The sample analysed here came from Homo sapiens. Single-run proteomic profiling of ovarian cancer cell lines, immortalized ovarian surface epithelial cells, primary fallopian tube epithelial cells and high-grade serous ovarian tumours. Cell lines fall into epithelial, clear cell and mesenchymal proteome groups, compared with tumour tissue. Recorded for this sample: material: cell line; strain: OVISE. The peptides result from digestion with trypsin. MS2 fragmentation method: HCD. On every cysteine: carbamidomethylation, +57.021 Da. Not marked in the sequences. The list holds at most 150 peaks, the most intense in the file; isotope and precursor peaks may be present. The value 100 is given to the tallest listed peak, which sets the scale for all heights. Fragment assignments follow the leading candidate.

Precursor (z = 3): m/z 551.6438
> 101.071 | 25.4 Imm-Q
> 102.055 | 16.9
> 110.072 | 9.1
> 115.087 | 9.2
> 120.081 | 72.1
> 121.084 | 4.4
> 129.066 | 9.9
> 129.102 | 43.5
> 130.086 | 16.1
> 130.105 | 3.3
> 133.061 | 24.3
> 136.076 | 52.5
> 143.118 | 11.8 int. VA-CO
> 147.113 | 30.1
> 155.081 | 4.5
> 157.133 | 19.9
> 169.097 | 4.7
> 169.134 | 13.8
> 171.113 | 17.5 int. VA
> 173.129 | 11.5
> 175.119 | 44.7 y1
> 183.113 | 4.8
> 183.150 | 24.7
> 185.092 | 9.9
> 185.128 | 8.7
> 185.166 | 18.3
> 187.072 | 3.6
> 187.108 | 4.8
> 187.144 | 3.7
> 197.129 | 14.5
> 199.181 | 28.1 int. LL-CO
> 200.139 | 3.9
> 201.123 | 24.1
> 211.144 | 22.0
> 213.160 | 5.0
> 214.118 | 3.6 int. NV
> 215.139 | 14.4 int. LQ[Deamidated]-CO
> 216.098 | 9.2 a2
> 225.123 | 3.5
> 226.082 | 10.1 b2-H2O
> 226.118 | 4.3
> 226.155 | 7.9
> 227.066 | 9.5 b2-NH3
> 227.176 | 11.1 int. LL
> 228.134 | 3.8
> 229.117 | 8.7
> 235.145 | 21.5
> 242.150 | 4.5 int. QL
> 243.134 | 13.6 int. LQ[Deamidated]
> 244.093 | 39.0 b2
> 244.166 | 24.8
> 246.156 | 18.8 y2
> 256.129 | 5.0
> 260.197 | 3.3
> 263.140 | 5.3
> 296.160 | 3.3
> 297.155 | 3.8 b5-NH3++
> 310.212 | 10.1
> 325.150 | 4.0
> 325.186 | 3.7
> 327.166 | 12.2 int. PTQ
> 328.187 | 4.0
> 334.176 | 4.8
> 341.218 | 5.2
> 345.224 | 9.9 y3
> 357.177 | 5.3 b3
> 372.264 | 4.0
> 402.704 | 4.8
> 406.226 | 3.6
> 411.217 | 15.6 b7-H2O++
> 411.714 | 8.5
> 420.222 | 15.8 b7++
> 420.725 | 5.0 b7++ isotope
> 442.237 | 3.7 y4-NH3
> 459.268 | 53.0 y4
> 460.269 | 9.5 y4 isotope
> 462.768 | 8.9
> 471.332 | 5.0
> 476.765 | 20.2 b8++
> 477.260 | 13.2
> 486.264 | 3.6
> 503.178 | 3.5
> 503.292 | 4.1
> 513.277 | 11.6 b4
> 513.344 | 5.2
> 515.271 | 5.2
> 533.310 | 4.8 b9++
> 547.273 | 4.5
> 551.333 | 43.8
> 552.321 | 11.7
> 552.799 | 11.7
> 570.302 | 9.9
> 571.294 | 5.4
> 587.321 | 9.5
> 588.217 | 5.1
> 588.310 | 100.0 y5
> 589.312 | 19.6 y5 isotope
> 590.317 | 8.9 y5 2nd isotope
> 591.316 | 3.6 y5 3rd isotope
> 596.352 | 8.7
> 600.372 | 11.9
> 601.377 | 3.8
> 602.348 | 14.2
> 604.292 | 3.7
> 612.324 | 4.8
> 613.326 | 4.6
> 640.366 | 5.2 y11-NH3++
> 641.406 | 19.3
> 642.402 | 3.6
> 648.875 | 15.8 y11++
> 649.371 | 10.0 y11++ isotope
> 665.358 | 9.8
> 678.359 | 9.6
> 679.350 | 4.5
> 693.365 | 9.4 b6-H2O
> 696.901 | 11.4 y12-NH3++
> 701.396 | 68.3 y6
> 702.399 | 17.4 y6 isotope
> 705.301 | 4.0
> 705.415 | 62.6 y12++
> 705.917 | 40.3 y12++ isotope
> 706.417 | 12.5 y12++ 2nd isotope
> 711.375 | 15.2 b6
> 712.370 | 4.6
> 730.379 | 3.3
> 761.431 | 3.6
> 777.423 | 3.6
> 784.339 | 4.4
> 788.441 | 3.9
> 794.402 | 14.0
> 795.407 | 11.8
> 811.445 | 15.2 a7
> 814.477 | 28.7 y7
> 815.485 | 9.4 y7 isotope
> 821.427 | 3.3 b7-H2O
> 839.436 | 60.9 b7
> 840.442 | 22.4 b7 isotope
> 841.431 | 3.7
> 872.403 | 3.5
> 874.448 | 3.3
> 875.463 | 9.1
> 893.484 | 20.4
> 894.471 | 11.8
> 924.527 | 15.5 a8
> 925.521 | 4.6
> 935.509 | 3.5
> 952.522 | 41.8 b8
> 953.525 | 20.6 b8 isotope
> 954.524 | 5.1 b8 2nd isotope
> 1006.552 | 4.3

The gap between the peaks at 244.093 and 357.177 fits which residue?
gap=113.084; residue=leucine or isoleucine (L/I); residue mass=113.084

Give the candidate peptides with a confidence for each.
DQLRPTQLLQ[Deamidated]NVAR (prob. 95%)

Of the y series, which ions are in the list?
y1, y2, y3, y4, y5, y6, y7, y11 and y12.